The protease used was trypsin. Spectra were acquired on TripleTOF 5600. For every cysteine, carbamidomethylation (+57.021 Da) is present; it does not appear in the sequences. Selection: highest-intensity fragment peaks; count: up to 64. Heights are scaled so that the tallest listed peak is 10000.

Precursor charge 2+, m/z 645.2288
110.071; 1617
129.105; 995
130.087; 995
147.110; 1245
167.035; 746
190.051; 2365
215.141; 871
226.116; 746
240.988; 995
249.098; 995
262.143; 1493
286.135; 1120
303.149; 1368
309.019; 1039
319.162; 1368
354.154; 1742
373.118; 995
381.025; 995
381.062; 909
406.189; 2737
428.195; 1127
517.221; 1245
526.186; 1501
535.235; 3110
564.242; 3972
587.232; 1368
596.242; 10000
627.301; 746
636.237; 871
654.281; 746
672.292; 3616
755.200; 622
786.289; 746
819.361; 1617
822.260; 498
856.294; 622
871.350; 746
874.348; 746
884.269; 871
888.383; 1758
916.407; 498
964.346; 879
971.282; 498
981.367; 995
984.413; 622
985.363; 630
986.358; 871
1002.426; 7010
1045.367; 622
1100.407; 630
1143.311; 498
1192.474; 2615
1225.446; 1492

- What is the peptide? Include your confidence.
  [Acetyl]-M[Oxidation]NS[Phospho]FHESGDK
Est. probability: 99%

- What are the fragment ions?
  - 110.071: immonium H
- 130.087: y_1-NH3
- 147.110: y_1
- 190.051: b_1
- 262.143: y_2
- 319.162: y_3
- 373.118: b_3-H3PO4
- 406.189: y_4
- 517.221: y_5-H2O
- 535.235: y_5
- 596.242: prec-H3PO4++
- 654.281: y_6-H2O
- 672.292: y_6
- 786.289: b_6-H3PO4
- 819.361: y_7
- 884.269: b_6
- 888.383: y_8-H3PO4
- 971.282: b_7
- 986.358: y_8
- 1002.426: y_9-H3PO4
- 1045.367: b_9-H3PO4
- 1100.407: y_9